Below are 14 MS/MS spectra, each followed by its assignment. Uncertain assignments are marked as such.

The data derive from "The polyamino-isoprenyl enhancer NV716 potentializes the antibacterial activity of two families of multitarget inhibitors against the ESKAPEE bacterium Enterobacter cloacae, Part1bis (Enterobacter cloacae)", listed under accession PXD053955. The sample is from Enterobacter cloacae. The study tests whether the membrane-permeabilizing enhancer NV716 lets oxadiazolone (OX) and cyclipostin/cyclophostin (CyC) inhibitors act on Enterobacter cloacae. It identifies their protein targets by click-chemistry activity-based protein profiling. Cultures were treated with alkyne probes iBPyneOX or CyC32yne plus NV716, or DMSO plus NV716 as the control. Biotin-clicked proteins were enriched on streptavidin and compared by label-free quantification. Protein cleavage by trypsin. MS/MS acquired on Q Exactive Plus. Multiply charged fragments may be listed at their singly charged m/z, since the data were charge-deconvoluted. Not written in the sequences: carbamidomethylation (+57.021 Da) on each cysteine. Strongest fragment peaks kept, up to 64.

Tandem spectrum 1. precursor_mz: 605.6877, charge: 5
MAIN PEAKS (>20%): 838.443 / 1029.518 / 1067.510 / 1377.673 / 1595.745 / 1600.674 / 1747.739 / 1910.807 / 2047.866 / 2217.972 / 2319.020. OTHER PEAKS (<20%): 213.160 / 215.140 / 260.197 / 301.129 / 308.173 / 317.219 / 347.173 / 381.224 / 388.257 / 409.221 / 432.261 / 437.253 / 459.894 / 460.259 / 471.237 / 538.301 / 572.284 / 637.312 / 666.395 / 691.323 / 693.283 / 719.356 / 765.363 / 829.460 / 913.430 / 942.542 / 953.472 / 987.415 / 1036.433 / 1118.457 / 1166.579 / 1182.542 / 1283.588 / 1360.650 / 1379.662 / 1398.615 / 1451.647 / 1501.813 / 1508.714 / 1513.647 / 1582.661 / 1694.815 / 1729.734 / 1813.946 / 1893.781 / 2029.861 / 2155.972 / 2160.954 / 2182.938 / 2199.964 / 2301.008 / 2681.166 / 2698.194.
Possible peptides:
- LVIENYHGGSEMVSMPNHPNKPEMGTR (90%)
Theoretical neutral mass: 3023.4052 Da | Mass error: -1.0 ppm | Bonds covered: 9 of 26 | Stretches of unproven order: L1-V2, I3-H7, G8-E11, P16-N17, P19-R27
Assignments:
213.160  b2
437.253  int. PNKP
459.894  y12 3+
913.430  y16 2+
1029.518  y9
1166.579  y10
1182.542  b11-NH3
1360.650  y12-NH3
1377.673  y12
1508.714  y13
1595.745  y14
1694.815  y15
2155.972  y20
2681.166  y24-H2O

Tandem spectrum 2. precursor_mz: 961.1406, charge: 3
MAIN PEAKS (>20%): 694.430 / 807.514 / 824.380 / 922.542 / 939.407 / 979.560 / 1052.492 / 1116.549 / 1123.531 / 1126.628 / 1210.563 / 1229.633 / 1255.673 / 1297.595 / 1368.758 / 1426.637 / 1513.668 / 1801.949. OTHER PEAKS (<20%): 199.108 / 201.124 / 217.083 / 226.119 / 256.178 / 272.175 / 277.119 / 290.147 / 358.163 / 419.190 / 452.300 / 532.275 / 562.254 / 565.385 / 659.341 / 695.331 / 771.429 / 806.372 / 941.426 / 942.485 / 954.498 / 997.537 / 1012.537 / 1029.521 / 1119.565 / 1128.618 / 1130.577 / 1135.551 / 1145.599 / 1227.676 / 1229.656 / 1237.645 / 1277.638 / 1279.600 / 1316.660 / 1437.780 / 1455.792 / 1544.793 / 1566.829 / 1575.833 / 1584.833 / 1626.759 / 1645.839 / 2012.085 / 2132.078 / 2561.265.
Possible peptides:
- RVPVLEIDGFELSESSAIDEYLEDR (99%)
Theoretical neutral mass: 2880.4029 Da | Mass error: -1.0 ppm | Bonds covered: 21 of 24 | Stretches of unproven order: R1-V2, P3-V4, D24-R25
Assignments:
201.124  int. LS
217.083  int. SE
256.178  b2
277.119  int. FE
290.147  y2
358.163  int. EID
419.190  y3
452.300  b4
532.275  y4
565.385  b5
694.430  b6
695.331  y5
806.372  y6-H2O
807.514  b7
824.380  y6
922.542  b8
939.407  y7
979.560  b9
1029.521  b19 2+
1052.492  y8
1123.531  y9
1126.628  b10
1210.563  y10
1227.676  a11
1255.673  b11
1297.595  y11
1368.758  b12
1426.637  y12
1437.780  b13-H2O
1455.792  b13
1513.668  y13
1566.829  b14-H2O
1584.833  b14
1626.759  y14

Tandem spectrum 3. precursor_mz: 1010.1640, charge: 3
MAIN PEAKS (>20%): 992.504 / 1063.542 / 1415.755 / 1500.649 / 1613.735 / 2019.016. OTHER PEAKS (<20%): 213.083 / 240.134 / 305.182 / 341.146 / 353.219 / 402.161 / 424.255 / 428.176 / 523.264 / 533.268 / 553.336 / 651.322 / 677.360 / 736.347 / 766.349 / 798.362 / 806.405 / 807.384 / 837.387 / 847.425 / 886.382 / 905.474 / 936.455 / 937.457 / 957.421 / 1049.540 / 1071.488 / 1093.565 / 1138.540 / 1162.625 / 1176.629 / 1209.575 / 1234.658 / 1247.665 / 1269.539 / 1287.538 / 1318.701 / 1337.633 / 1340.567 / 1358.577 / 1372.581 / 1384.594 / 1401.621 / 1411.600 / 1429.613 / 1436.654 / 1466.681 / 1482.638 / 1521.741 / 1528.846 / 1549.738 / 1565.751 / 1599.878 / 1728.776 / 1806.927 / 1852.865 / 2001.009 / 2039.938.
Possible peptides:
- GGGRPDM(ox)AQAGGTDAAALPAALASVESWVSAK (99%)
Theoretical neutral mass: 3027.4720 Da | Mass error: -0.6 ppm | Bonds covered: 16 of 31 | Stretches of unproven order: G1-Q9, G11-D14, S27-V29, S30-K32
Assignments:
240.134  int. PAA
305.182  y3
353.219  int. AALP
424.255  int. PAALA
677.360  y6
798.362  b18-H2O 2+
806.405  y7
886.382  b9
905.474  y8
957.421  b10
992.504  y9
1063.542  y10
1176.629  y11
1247.665  y12
1269.539  b14-H2O
1287.538  b14
1318.701  y13
1340.567  b15-H2O
1358.577  b15
1401.621  a16
1411.600  b16-H2O
1415.755  y14
1429.613  b16
1436.654  b17-CH4SO
1482.638  b17-H2O
1500.649  b17
1528.846  y15
1549.738  b18-CH4SO
1599.878  y16
1613.735  b18
1852.865  b21

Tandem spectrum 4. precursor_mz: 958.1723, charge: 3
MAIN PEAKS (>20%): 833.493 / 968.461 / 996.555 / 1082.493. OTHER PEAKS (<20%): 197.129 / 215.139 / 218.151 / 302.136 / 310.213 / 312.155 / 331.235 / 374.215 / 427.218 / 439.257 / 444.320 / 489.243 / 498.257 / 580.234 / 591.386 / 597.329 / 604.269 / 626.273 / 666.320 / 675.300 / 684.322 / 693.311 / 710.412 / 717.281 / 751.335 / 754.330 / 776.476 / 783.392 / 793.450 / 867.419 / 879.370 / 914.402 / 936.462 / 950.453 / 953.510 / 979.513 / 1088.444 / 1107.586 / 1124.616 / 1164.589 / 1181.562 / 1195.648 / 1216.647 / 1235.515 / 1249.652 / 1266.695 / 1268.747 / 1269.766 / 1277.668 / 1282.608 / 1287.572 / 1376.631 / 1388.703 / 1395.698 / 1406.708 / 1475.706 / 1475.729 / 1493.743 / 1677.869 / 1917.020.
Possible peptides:
- SQHCLQLTPVLESLAAQYGGQFILAK (99%)
Theoretical neutral mass: 2871.4953 Da | Mass error: -0.1 ppm | Bonds covered: 18 of 25 | Stretches of unproven order: S1-L5, P9-V10, G20-Q21, A25-K26
Assignments:
197.129  int. PV
215.139  int. LT
218.151  y2
310.213  int. PVL
331.235  y3
439.257  int. PVLE
444.320  y4
591.386  y5
626.273  b5
754.330  b6
776.476  y7
833.493  y8
867.419  b7
950.453  b8-H2O
968.461  b8
996.555  y9
1107.586  y10-NH3
1124.616  y10
1164.589  b10
1195.648  y11
1249.652  y12-NH3
1266.695  y12
1277.668  b11
1388.703  b12-H2O
1406.708  b12
1475.729  b13-H2O
1493.743  b13
1677.869  b15

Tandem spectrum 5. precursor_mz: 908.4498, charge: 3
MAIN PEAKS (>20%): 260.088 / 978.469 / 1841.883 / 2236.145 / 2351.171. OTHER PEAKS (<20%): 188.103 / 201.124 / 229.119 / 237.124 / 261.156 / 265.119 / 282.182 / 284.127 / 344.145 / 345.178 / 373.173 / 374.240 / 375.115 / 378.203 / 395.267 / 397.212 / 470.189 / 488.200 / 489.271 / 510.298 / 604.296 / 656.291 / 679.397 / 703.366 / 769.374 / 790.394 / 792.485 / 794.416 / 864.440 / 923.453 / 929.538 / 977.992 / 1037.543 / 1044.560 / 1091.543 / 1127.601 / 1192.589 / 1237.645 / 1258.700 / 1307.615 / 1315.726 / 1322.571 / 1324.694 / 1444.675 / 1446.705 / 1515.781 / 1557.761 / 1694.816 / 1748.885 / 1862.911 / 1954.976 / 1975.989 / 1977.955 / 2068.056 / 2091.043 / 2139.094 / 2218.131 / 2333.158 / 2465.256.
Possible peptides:
- SGDIDPAIIFHLHDTLGMSVDDINK (99%)
Theoretical neutral mass: 2722.3272 Da | Mass error: +0.1 ppm | Bonds covered: 19 of 24 | Stretches of unproven order: S1-D3, L16-M18, N24-K25
Assignments:
201.124  int. DI-CO
229.119  int. DI
260.088  b3
261.156  y2
282.182  int. PAI
284.127  int. DPA
344.145  int. DID
345.178  a4
373.173  b4
374.240  y3
395.267  int. PAII
397.212  int. IDPA
470.189  b5-H2O
488.200  b5
489.271  y4
604.296  y5
656.291  b7
679.397  int. PAIIFH
703.366  y6
769.374  b8
790.394  y7
864.440  b9-H2O
977.992  y17 2+
1091.543  y10
1192.589  y11
1307.615  y12
1444.675  y13
1557.761  y14
1694.816  y15
1841.883  y16
1954.976  y17
2068.056  y18
2139.094  y19
2218.131  y20-H2O
2236.145  y20
2333.158  y21-H2O
2351.171  y21

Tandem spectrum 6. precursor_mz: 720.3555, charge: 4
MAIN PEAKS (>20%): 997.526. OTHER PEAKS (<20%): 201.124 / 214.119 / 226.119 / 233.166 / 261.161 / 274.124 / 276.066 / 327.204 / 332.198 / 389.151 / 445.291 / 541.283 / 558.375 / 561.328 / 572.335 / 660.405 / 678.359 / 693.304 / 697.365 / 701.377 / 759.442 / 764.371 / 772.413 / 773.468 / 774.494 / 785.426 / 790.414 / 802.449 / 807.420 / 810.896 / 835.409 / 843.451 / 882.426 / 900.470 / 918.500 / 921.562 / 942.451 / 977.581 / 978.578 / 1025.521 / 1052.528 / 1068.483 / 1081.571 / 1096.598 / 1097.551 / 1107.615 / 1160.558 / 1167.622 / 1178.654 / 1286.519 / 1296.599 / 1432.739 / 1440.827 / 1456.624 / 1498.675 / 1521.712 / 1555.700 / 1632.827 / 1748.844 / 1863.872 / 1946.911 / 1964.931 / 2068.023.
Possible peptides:
- NVICDIDGVLM(ox)HDNVAVPGAAEFLHR (90%)
Theoretical neutral mass: 2877.3902 Da | Mass error: +0.9 ppm | Bonds covered: 12 of 25 | Stretches of unproven order: N1-V2, C4-M11, H12-D13, N14-V15, F23-R26
Assignments:
214.119  b2
226.119  int. PGA
233.166  int. FL-CO
261.161  int. FL
274.124  int. IC
276.066  int. CD
327.204  b3
389.151  int. ICD
572.335  y4
701.377  y5
772.413  y6
843.451  y7
900.470  y8
997.526  y9
1096.598  y10
1167.622  y11
1498.675  b13
1632.827  y15
1863.872  b17-H2O

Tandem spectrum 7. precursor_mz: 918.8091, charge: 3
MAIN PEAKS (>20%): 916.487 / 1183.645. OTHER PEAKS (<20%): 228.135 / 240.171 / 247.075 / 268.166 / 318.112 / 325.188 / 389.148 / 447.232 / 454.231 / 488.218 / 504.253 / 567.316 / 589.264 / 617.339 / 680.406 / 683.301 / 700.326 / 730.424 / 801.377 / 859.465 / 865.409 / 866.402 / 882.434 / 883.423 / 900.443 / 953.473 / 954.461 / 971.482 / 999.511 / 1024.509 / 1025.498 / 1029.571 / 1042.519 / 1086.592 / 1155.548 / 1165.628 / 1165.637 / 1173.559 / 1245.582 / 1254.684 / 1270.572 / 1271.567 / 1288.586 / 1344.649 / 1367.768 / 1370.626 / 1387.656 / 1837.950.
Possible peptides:
- GLAEQQNLDGFDAVINLAGEPIADKR (60%)
Assignments:
228.135  int. NL
1155.548  b11-H2O
1165.637  y11-H2O
1173.559  b11
1183.645  y11
1270.572  b12-H2O
1271.567  b12-NH3
1288.586  b12

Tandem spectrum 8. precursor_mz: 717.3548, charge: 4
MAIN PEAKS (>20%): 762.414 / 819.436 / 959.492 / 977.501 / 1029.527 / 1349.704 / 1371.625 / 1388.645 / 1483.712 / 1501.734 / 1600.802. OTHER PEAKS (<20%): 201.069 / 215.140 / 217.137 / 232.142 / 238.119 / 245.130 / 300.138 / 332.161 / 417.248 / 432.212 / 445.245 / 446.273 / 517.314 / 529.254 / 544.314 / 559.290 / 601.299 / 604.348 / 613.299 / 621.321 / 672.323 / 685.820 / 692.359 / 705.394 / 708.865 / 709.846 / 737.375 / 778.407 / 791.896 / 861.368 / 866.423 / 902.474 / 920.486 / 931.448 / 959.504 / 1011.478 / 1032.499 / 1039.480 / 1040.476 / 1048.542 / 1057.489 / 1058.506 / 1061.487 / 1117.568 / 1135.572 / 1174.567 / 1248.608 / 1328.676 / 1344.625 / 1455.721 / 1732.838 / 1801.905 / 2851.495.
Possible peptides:
- QMTHEPHPVPAYIVMSAGTGGTSATIGR (99%)
Theoretical neutral mass: 2865.3902 Da | Mass error: -0.0 ppm | Bonds covered: 17 of 27 | Stretches of unproven order: Q1-H7, P8-V9, P10-A11, T25-I26, G27-R28
Assignments:
215.140  int. TI
232.142  y2
332.161  int. PAY
445.245  int. PAYI
446.273  y4
517.314  y5
529.254  b9 2+
544.314  int. PAYIV
559.290  y13-H2O 2+
604.348  y6
613.299  b11 2+
685.820  b12-H2O 2+
705.394  y7
762.414  y8
791.896  b14-H2O 2+
819.436  y9
861.368  b7
866.423  b15 2+
902.474  y10-H2O
920.486  y10
959.492  y11-H2O
977.501  y11
1039.480  b9-H2O
1040.476  b9-NH3
1048.542  y12
1057.489  b9
1117.568  y13-H2O
1135.572  y13
1248.608  y14-H2O
1371.625  b12-NH3
1388.645  b12
1483.712  b13-H2O
1501.734  b13
1600.802  b14

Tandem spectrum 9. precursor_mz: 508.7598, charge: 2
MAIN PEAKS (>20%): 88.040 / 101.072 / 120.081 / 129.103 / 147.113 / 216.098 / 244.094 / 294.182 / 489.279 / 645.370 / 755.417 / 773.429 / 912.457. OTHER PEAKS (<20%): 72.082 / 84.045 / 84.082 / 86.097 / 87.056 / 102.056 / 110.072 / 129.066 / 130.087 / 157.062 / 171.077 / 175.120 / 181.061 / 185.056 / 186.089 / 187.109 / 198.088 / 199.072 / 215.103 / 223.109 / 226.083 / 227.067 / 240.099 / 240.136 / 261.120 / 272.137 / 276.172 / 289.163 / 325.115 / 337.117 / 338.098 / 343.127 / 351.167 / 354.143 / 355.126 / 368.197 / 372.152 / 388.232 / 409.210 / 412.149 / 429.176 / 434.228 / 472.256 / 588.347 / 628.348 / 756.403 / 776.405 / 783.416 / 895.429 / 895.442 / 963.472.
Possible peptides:
- NEQGVTVNR (99%)
Theoretical neutral mass: 1015.5047 Da | Mass error: +0.4 ppm | Bonds covered: 7 of 8 | Stretches of unproven order: N1-E2
Assignments:
72.082  immonium V
84.045  immonium E-H2O
87.056  a1
101.072  immonium Q
102.056  immonium E
175.120  y1
186.089  int. QG
216.098  a2
226.083  b2-H2O
227.067  b2-NH3
244.094  b2
272.137  y2-NH3
289.163  y2
354.143  b3-H2O
355.126  b3-NH3
372.152  b3
388.232  y3
412.149  b4-NH3
429.176  b4
472.256  y4-NH3
489.279  y4
588.347  y5
628.348  y6-NH3
645.370  y6
755.417  y7-H2O
756.403  y7-NH3
773.429  y7

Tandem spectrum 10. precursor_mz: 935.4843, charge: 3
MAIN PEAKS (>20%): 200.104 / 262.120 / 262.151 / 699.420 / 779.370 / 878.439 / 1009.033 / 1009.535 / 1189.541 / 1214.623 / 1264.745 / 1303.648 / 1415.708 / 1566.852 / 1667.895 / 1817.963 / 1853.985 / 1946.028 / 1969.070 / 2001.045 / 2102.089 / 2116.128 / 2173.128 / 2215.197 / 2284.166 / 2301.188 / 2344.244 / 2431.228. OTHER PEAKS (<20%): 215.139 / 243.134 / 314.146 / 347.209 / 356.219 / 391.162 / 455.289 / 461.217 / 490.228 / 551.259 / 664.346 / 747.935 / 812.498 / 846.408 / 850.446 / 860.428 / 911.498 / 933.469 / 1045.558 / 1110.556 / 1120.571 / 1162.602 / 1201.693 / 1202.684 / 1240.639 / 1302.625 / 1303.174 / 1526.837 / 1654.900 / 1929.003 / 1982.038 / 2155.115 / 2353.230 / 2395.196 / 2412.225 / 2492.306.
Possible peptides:
- AQNFEVVAQYQFDFGLRPSIAYLK (90%)
Theoretical neutral mass: 2803.4334 Da | Mass error: -0.8 ppm | Bonds covered: 11 of 23 | Stretches of unproven order: A1-Q2, F12-D13, F14-K24
Assignments:
200.104  b2
314.146  b3
391.162  int. NFE
461.217  b4
490.228  int. NFEV
1009.033  y17 2+
1009.535  y17 2+ 13C
1264.745  y11
1303.174  y22 2+
1526.837  y13
1654.900  y14
1817.963  y15
1929.003  y16-NH3
1946.028  y16
2116.128  y18
2215.197  y19
2344.244  y20

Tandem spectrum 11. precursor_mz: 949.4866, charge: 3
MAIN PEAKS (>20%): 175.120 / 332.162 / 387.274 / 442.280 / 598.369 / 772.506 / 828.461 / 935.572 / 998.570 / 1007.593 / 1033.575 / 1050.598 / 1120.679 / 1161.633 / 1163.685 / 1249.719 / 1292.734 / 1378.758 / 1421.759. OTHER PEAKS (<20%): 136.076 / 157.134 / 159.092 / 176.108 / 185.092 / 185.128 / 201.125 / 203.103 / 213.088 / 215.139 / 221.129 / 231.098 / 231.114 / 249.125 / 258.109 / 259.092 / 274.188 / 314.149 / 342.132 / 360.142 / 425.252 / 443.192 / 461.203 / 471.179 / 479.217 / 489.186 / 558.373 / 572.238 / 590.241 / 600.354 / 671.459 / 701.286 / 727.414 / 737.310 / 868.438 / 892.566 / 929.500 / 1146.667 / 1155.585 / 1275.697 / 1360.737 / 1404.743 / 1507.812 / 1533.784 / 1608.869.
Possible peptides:
- IAADAVLSQHFGEAFQYGLTEGVPGLR (90%)
Theoretical neutral mass: 2845.4399 Da | Mass error: -0.7 ppm | Bonds covered: 9 of 26 | Stretches of unproven order: I1-A2, A3-E13, A14-Q16, G18-L19, G22-V23, P24-L26
Assignments:
136.076  immonium Y
157.134  a2
175.120  y1
185.128  b2
425.252  y4-NH3
442.280  y4
598.369  y6
727.414  y7
828.461  y8
998.570  y10
1161.633  y11
1507.812  y14

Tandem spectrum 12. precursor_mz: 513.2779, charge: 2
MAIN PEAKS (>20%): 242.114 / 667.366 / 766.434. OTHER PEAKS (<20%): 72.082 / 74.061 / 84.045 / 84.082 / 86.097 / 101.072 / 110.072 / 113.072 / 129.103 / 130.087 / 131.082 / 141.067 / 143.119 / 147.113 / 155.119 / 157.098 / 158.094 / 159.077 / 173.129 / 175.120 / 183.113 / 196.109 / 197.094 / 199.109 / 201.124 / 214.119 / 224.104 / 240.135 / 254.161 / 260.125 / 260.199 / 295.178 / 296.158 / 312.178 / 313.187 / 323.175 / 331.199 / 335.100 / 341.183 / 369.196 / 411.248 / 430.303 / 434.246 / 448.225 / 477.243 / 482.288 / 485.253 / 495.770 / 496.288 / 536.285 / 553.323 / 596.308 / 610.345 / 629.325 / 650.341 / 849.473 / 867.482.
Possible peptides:
- GTTVGGAAVHR (99%)
Theoretical neutral mass: 1024.5414 Da | Mass error: -0.1 ppm | Bonds covered: 9 of 10 | Stretches of unproven order: G1-T2
Assignments:
72.082  immonium V
74.061  immonium T
110.072  immonium H
129.103  int. VG-CO
131.082  a2
141.067  b2-H2O
157.098  int. VG
158.094  y1-NH3
159.077  b2
173.129  int. TV-CO
175.120  y1
183.113  int. TV-H2O
201.124  int. TV
214.119  int. VGG
242.114  b3-H2O
260.125  b3
312.178  y2
341.183  b4-H2O
411.248  y3
434.246  y9 2+
482.288  y4
553.323  y5
610.345  y6
650.341  y7-NH3
667.366  y7
766.434  y8
849.473  y9-H2O
867.482  y9

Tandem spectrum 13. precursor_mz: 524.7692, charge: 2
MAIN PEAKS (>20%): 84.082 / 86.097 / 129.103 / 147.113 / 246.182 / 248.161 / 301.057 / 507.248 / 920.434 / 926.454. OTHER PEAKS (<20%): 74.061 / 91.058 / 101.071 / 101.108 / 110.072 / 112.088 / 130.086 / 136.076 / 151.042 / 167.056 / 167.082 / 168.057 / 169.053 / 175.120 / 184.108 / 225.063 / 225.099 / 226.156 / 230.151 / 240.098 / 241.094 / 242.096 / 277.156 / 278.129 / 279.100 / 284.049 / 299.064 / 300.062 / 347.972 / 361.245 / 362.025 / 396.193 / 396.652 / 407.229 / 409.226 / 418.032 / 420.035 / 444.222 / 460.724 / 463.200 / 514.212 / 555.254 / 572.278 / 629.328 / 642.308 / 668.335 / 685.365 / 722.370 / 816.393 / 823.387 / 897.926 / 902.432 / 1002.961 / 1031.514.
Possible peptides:
- KPGETEPYK (90%)
Theoretical neutral mass: 1047.5237 Da | Mass error: +0.2 ppm | Bonds covered: 4 of 8 | Stretches of unproven order: G3-E6, P7-Y8
Assignments:
74.061  immonium T
84.082  immonium K-NH3
101.108  a1
129.103  y1-H2O
130.086  y1-NH3
136.076  immonium Y
147.113  y1
226.156  b2
407.229  y3
460.724  y8 2+
642.308  b6
823.387  y7
902.432  b8
920.434  y8

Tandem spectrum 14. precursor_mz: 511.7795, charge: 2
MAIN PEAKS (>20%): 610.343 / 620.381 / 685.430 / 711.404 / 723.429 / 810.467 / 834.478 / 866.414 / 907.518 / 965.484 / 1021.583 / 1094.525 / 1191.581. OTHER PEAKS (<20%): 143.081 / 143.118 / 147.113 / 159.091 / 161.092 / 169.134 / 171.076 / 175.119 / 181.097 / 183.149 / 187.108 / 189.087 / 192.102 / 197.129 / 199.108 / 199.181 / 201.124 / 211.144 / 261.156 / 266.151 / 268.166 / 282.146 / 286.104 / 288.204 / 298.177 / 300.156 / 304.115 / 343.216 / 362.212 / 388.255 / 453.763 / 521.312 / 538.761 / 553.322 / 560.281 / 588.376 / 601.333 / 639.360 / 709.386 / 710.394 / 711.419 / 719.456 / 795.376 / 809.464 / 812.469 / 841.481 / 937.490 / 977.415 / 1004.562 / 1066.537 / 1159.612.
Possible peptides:
- STDVVFAGVK (90%)
Theoretical neutral mass: 1021.5444 Da | Mass error: +0.0 ppm | Bonds covered: 5 of 9 | Stretches of unproven order: S1-T2, F6-V9
Assignments:
147.113  y1
161.092  a2
171.076  b2-H2O
189.087  b2
261.156  y5 2+
286.104  b3-H2O
304.115  b3
521.312  y5
620.381  y6
719.456  y7
834.478  y8